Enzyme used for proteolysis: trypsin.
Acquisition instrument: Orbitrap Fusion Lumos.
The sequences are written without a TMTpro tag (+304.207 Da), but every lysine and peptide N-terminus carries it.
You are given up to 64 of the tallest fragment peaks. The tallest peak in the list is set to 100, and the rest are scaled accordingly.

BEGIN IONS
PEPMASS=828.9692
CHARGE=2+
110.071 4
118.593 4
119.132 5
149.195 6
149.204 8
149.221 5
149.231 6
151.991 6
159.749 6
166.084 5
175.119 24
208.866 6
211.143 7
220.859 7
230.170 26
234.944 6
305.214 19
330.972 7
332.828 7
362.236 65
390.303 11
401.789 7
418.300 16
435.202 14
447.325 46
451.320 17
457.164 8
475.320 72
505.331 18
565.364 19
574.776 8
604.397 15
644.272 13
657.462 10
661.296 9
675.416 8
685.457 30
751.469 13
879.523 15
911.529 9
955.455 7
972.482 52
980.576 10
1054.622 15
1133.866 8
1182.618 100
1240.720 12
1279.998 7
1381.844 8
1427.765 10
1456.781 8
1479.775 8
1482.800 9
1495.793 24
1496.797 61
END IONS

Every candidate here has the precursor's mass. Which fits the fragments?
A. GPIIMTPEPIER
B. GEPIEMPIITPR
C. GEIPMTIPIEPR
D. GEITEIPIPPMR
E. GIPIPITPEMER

E

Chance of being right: 0.99
Annotation: 175.12: y1, 211.14: internal IP, 305.21: intact tag, 362.24: b1, 435.20: y3, 447.33: a2, 475.32: b2, 644.27: y5-NH3, 657.46: a4, 661.30: y5, 685.46: b4, 955.46: y8-NH3, 972.48: y8, 1182.62: y10